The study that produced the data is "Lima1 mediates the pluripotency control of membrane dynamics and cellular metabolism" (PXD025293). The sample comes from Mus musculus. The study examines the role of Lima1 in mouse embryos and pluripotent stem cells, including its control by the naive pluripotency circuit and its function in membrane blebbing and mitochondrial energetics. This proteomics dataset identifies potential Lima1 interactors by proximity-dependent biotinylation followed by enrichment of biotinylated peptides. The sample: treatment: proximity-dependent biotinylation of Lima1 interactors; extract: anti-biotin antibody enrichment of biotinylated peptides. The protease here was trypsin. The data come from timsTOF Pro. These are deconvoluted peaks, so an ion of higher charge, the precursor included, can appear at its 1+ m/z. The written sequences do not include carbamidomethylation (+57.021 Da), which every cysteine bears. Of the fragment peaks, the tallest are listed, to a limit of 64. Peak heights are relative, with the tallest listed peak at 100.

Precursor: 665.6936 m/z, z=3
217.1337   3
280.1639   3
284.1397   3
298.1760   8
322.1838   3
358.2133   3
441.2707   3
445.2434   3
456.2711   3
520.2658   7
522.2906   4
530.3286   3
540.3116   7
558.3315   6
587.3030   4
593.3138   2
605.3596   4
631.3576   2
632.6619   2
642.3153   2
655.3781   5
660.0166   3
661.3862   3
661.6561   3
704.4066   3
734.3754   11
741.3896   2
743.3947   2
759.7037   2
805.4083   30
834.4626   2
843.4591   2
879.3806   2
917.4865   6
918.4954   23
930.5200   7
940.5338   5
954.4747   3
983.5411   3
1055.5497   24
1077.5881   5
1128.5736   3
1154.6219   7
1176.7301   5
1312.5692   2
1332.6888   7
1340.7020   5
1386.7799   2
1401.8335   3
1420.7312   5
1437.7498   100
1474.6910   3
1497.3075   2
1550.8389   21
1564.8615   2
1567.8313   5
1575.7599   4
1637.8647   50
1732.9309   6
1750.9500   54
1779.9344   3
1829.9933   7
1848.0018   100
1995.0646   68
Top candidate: FPLSLPWVHLAFQHFR (confidence 99%)
Mods: none
Chemical formula: C100H139N25O19
Theoretical neutral mass: 1994.0679 Da
Intensity explained: 85%
Cleavages seen: 13 of 15
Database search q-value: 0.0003
Order taken from the database: Q13-H14, F15-R16
Explained peaks: 217.1337 -> a(2) | 280.1639 -> int. PLS-H2O | 284.1397 -> int. PW | 298.1760 -> int. PLS | 322.1838 -> y(2) | 358.2133 -> b(3) | 445.2434 -> b(4) | 520.2658 -> int. PWVH | 540.3116 -> b(5)-H2O | 558.3315 -> b(5) | 587.3030 -> y(4) | 631.3576 -> b(11)++ | 655.3781 -> b(6) | 660.0166 -> precursor-NH3+++ | 734.3754 -> y(5) | 805.4083 -> y(6) | 918.4954 -> y(7) | 940.5338 -> b(8) | 1055.5497 -> y(8) | 1077.5881 -> b(9) | 1154.6219 -> y(9) | 1340.7020 -> y(10) | 1420.7312 -> y(11)-NH3 | 1437.7498 -> y(11) | 1550.8389 -> y(12) | 1637.8647 -> y(13) | 1732.9309 -> y(14)-H2O | 1750.9500 -> y(14) | 1829.9933 -> y(15)-H2O | 1848.0018 -> y(15) | 1995.0646 -> precursor